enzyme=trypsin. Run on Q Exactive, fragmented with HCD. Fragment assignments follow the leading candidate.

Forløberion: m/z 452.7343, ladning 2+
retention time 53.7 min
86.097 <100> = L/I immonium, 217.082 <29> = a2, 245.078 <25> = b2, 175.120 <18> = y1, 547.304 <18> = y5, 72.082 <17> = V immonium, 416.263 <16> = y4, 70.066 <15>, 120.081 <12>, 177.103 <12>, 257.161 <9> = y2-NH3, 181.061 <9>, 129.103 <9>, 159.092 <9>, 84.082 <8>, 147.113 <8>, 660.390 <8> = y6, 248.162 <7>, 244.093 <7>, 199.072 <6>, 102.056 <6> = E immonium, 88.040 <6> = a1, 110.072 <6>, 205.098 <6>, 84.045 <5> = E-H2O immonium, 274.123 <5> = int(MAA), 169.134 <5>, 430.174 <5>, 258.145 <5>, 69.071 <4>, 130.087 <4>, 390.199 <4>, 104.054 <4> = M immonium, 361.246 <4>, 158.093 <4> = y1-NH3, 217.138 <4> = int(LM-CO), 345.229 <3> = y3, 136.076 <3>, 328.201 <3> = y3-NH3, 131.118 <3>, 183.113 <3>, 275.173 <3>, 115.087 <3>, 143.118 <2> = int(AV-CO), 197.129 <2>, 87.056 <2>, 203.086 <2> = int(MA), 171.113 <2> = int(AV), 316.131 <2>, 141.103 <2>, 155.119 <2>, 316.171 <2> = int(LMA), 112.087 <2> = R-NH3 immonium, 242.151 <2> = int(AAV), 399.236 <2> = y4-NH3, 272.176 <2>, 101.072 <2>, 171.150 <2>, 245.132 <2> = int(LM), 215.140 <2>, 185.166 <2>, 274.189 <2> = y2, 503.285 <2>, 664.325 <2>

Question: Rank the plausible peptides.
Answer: DELMAAVR (99%)

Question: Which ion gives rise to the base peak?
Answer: Assignment for m/z 86.097: L/I immonium, i.e. the immonium ion of leucine or isoleucine.